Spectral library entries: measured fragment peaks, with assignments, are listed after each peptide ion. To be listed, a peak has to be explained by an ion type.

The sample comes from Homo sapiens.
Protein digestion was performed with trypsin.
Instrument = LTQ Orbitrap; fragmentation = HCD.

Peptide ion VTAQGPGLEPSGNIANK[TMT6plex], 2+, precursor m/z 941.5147
101.0704 / 2 = Imm-Q; 155.0812 / 6 = internal GP; 173.0913 / 2 = internal TA; 173.1277 / 2 = a2; 183.1125 / 5 = b2-H2O
200.1022 / 2 = internal AQ; 201.1230 / 6 = b2; 212.1028 / 4 = internal GPG; 230.1699 / 12 = whole tag; 254.1494 / 4 = b3-H2O
268.1653 / 5 = internal PGL; 325.1866 / 3 = internal GPGL; 358.1714 / 3 = internal TAQG; 376.2749 / 15 = y1; 397.2068 / 11 = internal PGLE
490.3176 / 15 = y2; 515.2957 / 9 = y8 2+; 561.3542 / 23 = y3; 593.3029 / 3 = b7-H2O; 674.4379 / 9 = y4
706.3867 / 3 = b8-H2O; 713.3965 / 9 = y12 2+; 724.3964 / 4 = b8; 741.9089 / 4 = y13 2+; 788.4816 / 2 = y5
796.9303 / 3 = y14-H2O 2+; 835.4342 / 3 = b9-H2O; 845.5025 / 10 = y6; 932.5292 / 8 = y7; 1011.5747 / 3 = y8-H2O
1012.5672 / 8 = y8-NH3; 1029.5864 / 100 = y8; 1140.6193 / 9 = y9-H2O; 1158.6265 / 16 = y9; 1271.7178 / 4 = y10
1328.7319 / 3 = y11; 1425.7859 / 7 = y12; 1482.8027 / 4 = y13
Certainty: very high

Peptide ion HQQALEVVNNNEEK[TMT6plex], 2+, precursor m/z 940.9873
102.0546 / 18 = Imm-E; 110.0707 / 75 = Imm-H; 230.1695 / 68 = whole tag; 249.0977 / 20 = b2-NH3; 266.1238 / 79 = b2
376.1717 / 44 = b3-H2O; 376.2753 / 100 = y1; 394.1819 / 15 = b3; 465.2195 / 23 = b4; 505.3171 / 22 = y2
578.3047 / 19 = b5; 707.3456 / 48 = b6; 748.4020 / 17 = y4; 976.4850 / 91 = y6; 1075.5560 / 63 = y7
1303.6663 / 24 = y9
Certainty: very high

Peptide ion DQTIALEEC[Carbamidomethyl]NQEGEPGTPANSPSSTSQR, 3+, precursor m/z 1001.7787
141.1015 / 6 = internal PA-CO; 155.0811 / 18 = internal PG; 169.0967 / 9 = internal PA; 175.1187 / 8 = y1; 215.1380 / 5 = internal TI
226.0813 / 4 = b2-H2O; 227.0653 / 6 = b2-NH3; 238.1186 / 7 = internal PGT-H2O; 244.0924 / 25 = b2; 256.1289 / 27 = internal PGT
275.0800 / 4 = internal C[Carbamidomethyl]N; 283.1396 / 12 = internal PAN; 286.1750 / 5 = internal TIA; 327.1293 / 38 = b3-H2O; 345.1397 / 18 = b3
370.1718 / 8 = internal PANS; 381.6895 / 5 = y7 2+; 390.2105 / 6 = y3; 403.1393 / 7 = internal C[Carbamidomethyl]NQ; 440.2121 / 17 = b4-H2O
458.2240 / 4 = b4; 491.2562 / 5 = y4; 511.2499 / 8 = b5-H2O; 529.2589 / 10 = b5; 532.1819 / 4 = internal EC[Carbamidomethyl]NQ
557.7595 / 5 = y11-NH3 2+; 566.2717 / 27 = y11 2+; 578.2884 / 6 = y5; 607.7901 / 7 = y12-H2O 2+; 624.3341 / 6 = b6-H2O
642.3444 / 4 = b6; 665.3199 / 7 = y6; 684.8251 / 6 = y14-H2O 2+; 685.3267 / 7 = y14-H2O 2+ 13C; 693.8313 / 20 = y14 2+
745.3505 / 4 = y7-NH3; 762.3715 / 62 = y7; 849.4041 / 32 = y8; 946.4223 / 6 = y9-NH3; 963.4459 / 28 = y9
1034.4824 / 15 = y10; 1113.5253 / 5 = y11-H2O; 1131.5348 / 100 = y11; 1289.6033 / 5 = y13; 1368.6411 / 8 = y14-H2O
1386.6550 / 28 = y14
Certainty: very high

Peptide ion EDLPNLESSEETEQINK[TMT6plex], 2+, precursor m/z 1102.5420
102.0545 / 9 = a1; 184.1076 / 11 = internal PN-CO; 212.1028 / 100 = internal PN; 213.0863 / 9 = internal ET-H2O; 217.0811 / 3 = a2
227.0656 / 10 = b2-H2O; 230.1700 / 41 = whole tag; 231.0963 / 3 = internal ET; 241.0814 / 4 = internal EE-H2O; 245.0764 / 23 = b2
258.1077 / 4 = internal EQ; 259.0916 / 9 = internal EE; 325.1862 / 46 = internal LPN; 358.1584 / 7 = b3; 376.2753 / 40 = y1
437.2025 / 11 = b4-H2O; 454.2285 / 43 = internal PNLE; 473.2902 / 8 = y2-NH3; 490.3178 / 80 = y2; 541.2637 / 8 = a5
551.2451 / 10 = b5-H2O; 552.2318 / 10 = b5-NH3; 569.2553 / 12 = b5; 603.4016 / 48 = y3; 664.3282 / 8 = b6-H2O
714.4358 / 5 = y4-NH3; 731.4611 / 32 = y4; 842.4904 / 4 = y5-H2O; 860.5022 / 34 = y5; 923.9614 / 8 = y14 2+
961.5480 / 38 = y6; 1090.5923 / 35 = y7; 1219.6298 / 17 = y8; 1306.6598 / 35 = y9; 1375.6776 / 5 = y10-H2O
1376.6622 / 3 = y10-NH3; 1393.6927 / 42 = y10; 1504.7322 / 9 = y11-H2O; 1522.7413 / 18 = y11
Certainty: very high